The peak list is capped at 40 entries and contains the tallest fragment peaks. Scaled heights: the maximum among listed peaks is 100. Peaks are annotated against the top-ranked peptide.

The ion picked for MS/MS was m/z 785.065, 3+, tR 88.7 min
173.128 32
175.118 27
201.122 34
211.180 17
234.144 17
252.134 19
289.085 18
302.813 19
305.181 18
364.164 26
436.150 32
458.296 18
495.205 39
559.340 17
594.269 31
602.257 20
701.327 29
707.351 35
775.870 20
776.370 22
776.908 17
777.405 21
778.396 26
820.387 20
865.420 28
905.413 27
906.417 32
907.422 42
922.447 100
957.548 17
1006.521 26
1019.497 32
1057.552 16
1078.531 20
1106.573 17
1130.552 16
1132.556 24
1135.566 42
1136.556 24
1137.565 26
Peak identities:
| m/z | ion |
|---|---|
| 364.164 | y3+ |
| 495.205 | y4+ |
| 594.269 | y5+ |
| 707.351 | y6+ |
| 778.396 | y7+ |
| 865.420 | y8+ |
| 922.447 | y9+ |
| 1078.531 | y11+ |
| 1135.566 | y12+ |
| 201.122 | b2+ |
| 905.413 | y9-NH3+ |
| 1019.497 | y21-H2O++ |
| 173.128 | a2+ |
| 602.257 | internal PGSTC(cam)V |
Best candidate: VTPGSTC(cam)VVFGLGGVGSAIVMGC(cam)K 0.90
Modified residues: carbamidomethylation on C7 and carbamidomethylation on C23
Chemical formula: C101H169N27O31S3
Calculated monoisotopic mass: 2352.1640 Da
Intensity explained: 46%
Backbone bonds with an ion: 10 of 23
From protein: Alcohol dehydrogenase 6A (class V) (Adh6a, E9Q5Z6)
Taxon: Mus musculus
Neutral mass: 2352.173 Da

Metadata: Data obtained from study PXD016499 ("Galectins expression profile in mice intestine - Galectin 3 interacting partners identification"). Sample: Mus musculus. Recorded for this sample: strain: C57BL/6; material: jejunum enterocytes. Digestion of the proteins employed trypsin. The experiment used HCD for fragmentation.